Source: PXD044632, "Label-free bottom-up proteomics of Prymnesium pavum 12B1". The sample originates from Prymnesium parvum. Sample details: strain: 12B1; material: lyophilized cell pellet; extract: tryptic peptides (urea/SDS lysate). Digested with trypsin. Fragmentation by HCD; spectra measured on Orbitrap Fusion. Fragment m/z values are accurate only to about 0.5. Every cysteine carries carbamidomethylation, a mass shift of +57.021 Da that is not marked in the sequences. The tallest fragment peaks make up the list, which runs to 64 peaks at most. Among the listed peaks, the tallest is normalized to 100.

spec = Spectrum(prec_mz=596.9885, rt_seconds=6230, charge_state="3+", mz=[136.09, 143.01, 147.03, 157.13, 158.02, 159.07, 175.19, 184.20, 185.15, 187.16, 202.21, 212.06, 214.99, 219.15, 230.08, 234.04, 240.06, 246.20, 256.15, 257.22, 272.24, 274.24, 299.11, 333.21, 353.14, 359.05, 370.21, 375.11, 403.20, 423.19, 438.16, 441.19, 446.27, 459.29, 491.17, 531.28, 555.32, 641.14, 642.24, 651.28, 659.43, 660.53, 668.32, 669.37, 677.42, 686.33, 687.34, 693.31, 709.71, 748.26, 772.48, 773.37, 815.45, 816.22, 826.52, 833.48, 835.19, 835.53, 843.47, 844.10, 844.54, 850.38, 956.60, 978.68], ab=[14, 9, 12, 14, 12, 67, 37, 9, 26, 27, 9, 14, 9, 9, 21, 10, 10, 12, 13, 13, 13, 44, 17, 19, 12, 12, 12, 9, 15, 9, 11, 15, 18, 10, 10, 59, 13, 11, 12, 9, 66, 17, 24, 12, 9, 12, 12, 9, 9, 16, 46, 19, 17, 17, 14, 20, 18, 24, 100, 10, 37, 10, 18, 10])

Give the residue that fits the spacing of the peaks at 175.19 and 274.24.
Gap: 99.05 | Match: valine (V) | Residue mass: 99.07

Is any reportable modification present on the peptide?
None.

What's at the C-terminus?
Arginine, R.

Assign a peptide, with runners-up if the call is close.
AGTSAALNFLALQQEVR, 99%

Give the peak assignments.
  175.19 y1
  274.24 y2
  403.20 y3
  531.28 y4
  659.43 y5
  772.48 y6
  843.47 y7
  956.60 y8
  230.08 b3
  159.07 b4 2+
  459.29 b6
  686.33 b8
  833.48 b9
  157.13 y1-H2O
  257.22 y2-NH3
  826.52 y7-NH3
  370.21 b5-H2O
  815.45 b9-H2O
  202.21 a3 or y3 2+
  660.53 y5 13C
  773.37 y6 13C

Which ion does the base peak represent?
m/z 843.47 corresponds to y7, i.e. the last 7 residues (ALQQEVR), charge 1+.

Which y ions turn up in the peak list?
y1, y2, y3, y4, y5, y6, y7 and y8.